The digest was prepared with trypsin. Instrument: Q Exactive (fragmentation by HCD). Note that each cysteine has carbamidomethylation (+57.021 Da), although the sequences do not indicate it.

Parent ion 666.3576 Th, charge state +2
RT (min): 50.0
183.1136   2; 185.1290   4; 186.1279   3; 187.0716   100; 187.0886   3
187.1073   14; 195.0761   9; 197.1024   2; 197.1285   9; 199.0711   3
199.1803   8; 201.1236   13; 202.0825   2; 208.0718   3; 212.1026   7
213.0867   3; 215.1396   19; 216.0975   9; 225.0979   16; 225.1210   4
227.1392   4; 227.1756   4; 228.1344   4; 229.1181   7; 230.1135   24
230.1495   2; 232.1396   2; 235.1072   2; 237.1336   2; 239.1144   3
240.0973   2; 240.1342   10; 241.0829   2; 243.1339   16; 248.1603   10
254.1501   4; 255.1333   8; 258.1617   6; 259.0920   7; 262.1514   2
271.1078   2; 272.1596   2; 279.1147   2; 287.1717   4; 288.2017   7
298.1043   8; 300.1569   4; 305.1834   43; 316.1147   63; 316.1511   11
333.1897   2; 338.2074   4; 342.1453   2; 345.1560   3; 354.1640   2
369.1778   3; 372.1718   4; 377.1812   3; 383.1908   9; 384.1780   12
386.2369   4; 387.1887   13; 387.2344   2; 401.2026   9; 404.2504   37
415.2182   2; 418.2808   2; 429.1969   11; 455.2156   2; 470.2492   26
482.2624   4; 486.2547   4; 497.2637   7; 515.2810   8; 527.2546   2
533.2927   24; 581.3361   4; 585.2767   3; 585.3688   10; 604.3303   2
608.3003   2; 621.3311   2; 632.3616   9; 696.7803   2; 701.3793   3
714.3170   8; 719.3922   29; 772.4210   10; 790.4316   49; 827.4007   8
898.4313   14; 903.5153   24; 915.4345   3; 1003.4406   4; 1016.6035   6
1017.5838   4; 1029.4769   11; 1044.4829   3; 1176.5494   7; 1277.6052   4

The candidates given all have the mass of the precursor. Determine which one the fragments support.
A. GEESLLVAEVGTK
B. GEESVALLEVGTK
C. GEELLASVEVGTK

C. b and y ions matched in the spectrum: 8 for A, 7 for B and 12 for C.

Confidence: almost certain, 99%
Marked peaks:
ion	m/z
b2	187.07
b3	316.11
y8	790.43
y3	305.18
y4	404.25
y7	719.39
y5	533.29
y9	903.52
EL-CO internal	215.14
EL internal	243.13
SV internal	187.11
ASVE internal	387.19
VE-CO internal	201.12
b4	429.20
SVE internal	316.15
y2	248.16
y8-H2O	772.42
y6	632.36
a4	401.20
b3-H2O	298.10
LL-CO internal	199.18
y5-H2O	515.28
VE internal	229.12
EE internal	259.09
y10	1016.60
LL internal	227.18
y4-H2O	386.24
LA internal	185.13
LAS-H2O internal	254.15
y3-H2O	287.17
y7-H2O	701.38
y2-H2O	230.15
LAS internal	272.16
EE-H2O internal	241.08
SVEV internal	415.22